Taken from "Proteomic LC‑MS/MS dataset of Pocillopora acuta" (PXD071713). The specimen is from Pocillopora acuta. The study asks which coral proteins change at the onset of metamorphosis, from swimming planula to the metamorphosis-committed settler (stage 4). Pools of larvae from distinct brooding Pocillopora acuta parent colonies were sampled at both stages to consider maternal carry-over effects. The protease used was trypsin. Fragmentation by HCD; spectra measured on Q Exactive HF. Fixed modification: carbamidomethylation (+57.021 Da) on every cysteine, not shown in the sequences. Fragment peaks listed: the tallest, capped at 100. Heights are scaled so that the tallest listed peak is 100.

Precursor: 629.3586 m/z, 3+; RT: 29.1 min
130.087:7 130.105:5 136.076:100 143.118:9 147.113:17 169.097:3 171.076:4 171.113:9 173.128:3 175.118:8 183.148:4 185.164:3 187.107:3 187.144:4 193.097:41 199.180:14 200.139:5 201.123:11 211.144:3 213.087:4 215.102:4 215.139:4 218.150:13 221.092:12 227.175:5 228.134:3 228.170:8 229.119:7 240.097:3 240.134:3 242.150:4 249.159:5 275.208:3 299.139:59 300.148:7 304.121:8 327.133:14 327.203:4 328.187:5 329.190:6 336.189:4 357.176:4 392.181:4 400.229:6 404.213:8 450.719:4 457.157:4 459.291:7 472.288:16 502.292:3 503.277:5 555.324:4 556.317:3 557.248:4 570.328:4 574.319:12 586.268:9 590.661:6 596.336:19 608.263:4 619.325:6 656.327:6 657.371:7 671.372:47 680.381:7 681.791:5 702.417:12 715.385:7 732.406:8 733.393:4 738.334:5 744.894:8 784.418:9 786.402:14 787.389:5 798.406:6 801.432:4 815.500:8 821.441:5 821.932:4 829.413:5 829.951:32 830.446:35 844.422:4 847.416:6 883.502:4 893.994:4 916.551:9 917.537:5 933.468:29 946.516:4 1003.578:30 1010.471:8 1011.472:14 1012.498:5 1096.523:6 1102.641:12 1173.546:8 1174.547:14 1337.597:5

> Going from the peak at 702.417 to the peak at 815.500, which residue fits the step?
The interval measures 113.083 and matches leucine or isoleucine (L/I), residue mass 113.084.

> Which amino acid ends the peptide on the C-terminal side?
K (lysine).

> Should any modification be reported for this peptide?
No modifications to list.

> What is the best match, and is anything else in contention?
VKGLEEQVSTLKDQLAK - confident

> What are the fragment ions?
130.087 (y1-NH3), 147.113 (y1), 200.139 (y2-H2O), 201.123 (y2-NH3), 211.144 (b2-NH3), 218.150 (y2), 228.170 (b2), 357.176 (int(EQV)), 459.291 (y4), 502.292 (y9++), 556.317 (y5-H2O), 574.319 (y5), 596.336 (y16+++), 671.372 (y12-H2O++), 680.381 (y12++), 702.417 (y6), 744.894 (y13++), 784.418 (b7), 801.432 (y14++), 815.500 (y7), 821.441 (y15-NH3++), 829.951 (y15++), 830.446 (y15++ isotope), 893.994 (y16++), 916.551 (y8), 1003.578 (y9), 1102.641 (y10)